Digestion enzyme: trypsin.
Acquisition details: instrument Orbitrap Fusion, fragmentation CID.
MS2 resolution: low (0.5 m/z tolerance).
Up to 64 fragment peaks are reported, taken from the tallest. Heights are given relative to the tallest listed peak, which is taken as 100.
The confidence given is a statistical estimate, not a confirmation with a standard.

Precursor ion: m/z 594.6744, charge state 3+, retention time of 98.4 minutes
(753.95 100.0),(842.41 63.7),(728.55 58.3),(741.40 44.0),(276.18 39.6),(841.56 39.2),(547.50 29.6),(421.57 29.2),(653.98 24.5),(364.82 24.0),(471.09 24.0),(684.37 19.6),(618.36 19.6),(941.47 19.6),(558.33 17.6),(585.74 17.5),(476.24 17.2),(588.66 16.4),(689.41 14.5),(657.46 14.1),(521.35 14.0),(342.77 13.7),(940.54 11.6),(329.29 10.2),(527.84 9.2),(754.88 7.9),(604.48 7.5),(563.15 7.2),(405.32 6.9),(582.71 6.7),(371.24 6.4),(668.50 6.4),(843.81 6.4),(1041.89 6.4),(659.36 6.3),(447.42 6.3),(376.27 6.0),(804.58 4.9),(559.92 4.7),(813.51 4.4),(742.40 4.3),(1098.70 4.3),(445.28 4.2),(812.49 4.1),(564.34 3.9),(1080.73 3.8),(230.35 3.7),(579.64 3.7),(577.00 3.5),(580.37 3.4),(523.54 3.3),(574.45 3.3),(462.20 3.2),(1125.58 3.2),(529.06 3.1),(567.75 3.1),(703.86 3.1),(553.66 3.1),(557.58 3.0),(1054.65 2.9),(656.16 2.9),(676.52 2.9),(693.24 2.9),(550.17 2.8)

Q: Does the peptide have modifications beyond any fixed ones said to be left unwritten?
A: Yes. Mods: a TMT 6/10/11-plex tag on the N-terminus.

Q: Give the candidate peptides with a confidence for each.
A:
- [TMT6plex]-TNIVALVTGHAAETR (confidence 0.99)

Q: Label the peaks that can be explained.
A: y2 at 276.18; b4++ at 329.29; y6++ at 342.77; b5++ at 364.82; y7++ at 371.24; y3 at 405.32; y8++ or b6++ at 421.57; b2 at 445.28; b7++ or y9++ at 471.09; y4 at 476.24; b8++ at 521.35; y10++ at 527.84; y5 at 547.50; b3 at 558.33; precursor-H2O+++ at 588.66; b10++ at 618.36; b11++ at 653.98; b4 at 657.46; y6 at 684.37; b12++ at 689.41; b5 at 728.55; y7 at 741.40; y7 isotope at 742.40; b13++ at 753.95; b14++ at 804.58; a6 at 813.51; b6 at 841.56; y8 at 842.41; b7 at 940.54; y9 at 941.47; y10 at 1054.65; b9-H2O at 1080.73; b9 at 1098.70; y11 at 1125.58